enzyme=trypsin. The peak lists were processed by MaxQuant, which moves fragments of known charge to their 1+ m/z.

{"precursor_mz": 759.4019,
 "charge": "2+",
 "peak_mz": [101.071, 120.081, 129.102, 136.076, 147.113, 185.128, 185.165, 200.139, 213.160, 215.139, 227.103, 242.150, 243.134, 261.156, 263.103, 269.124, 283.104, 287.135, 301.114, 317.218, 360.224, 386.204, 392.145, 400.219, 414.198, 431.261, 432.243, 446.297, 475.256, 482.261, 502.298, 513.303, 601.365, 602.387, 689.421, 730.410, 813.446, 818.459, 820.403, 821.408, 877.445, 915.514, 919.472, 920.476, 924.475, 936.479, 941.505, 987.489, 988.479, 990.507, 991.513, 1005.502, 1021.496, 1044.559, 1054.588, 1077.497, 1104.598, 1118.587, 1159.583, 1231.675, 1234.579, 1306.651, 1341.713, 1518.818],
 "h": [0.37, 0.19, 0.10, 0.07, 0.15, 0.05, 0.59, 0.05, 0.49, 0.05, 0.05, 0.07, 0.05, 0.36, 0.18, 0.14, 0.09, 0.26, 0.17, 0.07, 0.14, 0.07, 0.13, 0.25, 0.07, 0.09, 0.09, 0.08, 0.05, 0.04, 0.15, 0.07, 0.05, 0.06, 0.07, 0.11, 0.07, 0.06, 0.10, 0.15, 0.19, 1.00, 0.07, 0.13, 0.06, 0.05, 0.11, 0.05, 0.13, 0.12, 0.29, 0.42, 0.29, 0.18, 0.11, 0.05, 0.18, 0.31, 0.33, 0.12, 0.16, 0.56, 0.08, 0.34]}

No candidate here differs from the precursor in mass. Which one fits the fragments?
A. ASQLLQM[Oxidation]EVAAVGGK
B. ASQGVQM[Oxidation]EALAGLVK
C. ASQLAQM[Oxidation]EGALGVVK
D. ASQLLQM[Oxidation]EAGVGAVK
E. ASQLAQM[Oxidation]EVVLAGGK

Answer A: ASQLLQM[Oxidation]EVAAVGGK.

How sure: 0.99
Ions assigned: 101.071 is immonium Q; 129.102 is y1-H2O; 147.113 is y1; 242.150 is internal VAA; 261.156 is y3; 269.124 is b3-H2O; 287.135 is b3; 360.224 is y4; 400.219 is b4; 431.261 is y5; 502.298 is y6; 513.303 is b5; 601.365 is y7; 730.410 is y8; 813.446 is y9-CH4SO; 877.445 is y9; 941.505 is y10-CH4SO; 987.489 is y10-H2O; 988.479 is y10-NH3; 1005.502 is y10; 1054.588 is y11-CH4SO; 1118.587 is y11; 1231.675 is y12; 1341.713 is y13-H2O